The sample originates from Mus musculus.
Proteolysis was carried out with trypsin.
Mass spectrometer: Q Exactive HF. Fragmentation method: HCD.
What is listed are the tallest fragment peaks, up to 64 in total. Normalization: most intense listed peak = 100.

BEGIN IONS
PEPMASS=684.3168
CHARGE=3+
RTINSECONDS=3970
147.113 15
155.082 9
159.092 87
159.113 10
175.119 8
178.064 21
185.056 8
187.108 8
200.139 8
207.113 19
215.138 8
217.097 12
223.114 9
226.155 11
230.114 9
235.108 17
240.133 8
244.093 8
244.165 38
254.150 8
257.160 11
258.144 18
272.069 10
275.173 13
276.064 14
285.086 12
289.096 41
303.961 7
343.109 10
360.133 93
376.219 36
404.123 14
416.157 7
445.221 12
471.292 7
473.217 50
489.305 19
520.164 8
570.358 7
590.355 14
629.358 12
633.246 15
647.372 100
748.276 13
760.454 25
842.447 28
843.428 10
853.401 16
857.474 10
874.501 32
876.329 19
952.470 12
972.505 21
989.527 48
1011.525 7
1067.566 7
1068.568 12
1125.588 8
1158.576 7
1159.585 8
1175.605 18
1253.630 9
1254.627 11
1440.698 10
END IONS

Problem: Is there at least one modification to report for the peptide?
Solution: Yes. Modification list: carbamidomethylation on C1 and carbamidomethylation on C5.

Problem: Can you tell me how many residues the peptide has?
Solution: It has 17 residues.

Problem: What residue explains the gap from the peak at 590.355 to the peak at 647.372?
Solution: Taking the difference yields 57.017, in agreement with glycine (G), residue mass 57.021.

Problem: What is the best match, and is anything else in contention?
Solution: C(+57.02)QAIC(+57.02)DQWDNLGTLTQK [99%]

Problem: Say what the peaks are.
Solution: y1 +K = 147.113, y2 +Q = 275.173, y3 +T = 376.219, y4 +L = 489.305, y5 +T = 590.355, y6 +G = 647.372, y7 +L = 760.454, y8 +N = 874.501, y9 +D = 989.527, y10 +W = 1175.605, b2 +C(+57.02)Q = 289.096, b3 +A = 360.133, b4 +I = 473.217, b5 +C(+57.02) = 633.246, b6 +D = 748.276, b7 +Q = 876.329, y2-18 = 257.160, y2-17 = 258.144, y4-18 = 471.292, y6-18 = 629.358, y8-17 = 857.474, y9-17 = 972.505, y10-17 = 1158.576, b2-17 = 272.069, b3-17 = 343.109, a4 = 445.221, internal-TL = 215.138, internal-TQ = 230.114, internal-DQ = 244.093, internal-C(+57.02)D = 276.064, internal-C(+57.02)DQ = 404.123, internal-WDN = 416.157, Imm-W = 159.092, y10-17 M+1 = 1159.585

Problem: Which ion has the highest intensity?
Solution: Ion y6 is the peak at m/z 647.372: the last 6 residues (GTLTQK), charge 1+.

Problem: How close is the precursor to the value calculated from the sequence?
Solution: Referenced to the computed m/z of 684.3155, the error is +1.8 ppm.